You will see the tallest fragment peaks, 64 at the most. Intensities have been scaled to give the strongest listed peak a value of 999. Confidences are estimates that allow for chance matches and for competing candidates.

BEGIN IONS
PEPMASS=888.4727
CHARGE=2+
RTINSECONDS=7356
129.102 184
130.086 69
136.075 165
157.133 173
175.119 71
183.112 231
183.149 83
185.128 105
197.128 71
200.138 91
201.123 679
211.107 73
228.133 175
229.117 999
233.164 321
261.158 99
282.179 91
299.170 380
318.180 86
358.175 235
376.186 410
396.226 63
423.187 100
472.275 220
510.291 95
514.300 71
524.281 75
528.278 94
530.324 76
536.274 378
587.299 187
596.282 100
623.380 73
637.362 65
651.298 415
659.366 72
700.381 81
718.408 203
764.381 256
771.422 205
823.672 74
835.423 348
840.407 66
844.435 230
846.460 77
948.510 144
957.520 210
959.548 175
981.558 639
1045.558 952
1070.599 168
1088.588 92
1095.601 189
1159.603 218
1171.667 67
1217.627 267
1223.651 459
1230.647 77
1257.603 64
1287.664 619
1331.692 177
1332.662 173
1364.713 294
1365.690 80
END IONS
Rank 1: EVFIGANPLAIDLM[Oxidation]EK
How sure: highly likely, 90%
Monoisotopic mass: 1774.9175 Da | Precursor mass error: +7.5 ppm | Intensity explained: 69% | Backbone bonds with an ion: 12 of 15 | From protein: mitogen-activated protein kinase (MEDL_46140, A0A8S3TJ04) | Location: 273-288 | Organism: Mytilus edulis
Fragment annotation:
b2	229.117
y9	1045.558
a2	201.123
y9-CH4SO	981.558
y12	1287.664
b12-NH3	1223.651
y5	651.298
b3	376.186
y4	536.274
y7	835.423
internal FI-CO	233.164
y6	764.381
b3-H2O	358.175
y4-CH4SO	472.275
y10	1159.603
y7-CH4SO	771.422
y10-CH4SO	1095.601
y5-CH4SO	587.299
y1-H2O	129.102
internal LA-CO	157.133
y8	948.510
internal LA	185.128
y3	423.187
internal FI	261.158
internal PLAID	510.291
b5-H2O	528.278
internal PLA	282.179
internal FIG	318.180
y11	1230.647
internal PLAIDL	623.380
b2-H2O	211.107
y1-NH3	130.086
internal ANPL	396.226

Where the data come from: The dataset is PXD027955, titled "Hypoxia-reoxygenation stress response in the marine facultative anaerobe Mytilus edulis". Biological source: Mytilus edulis. The proteins underwent trypsin digestion. Instrument | Q Exactive.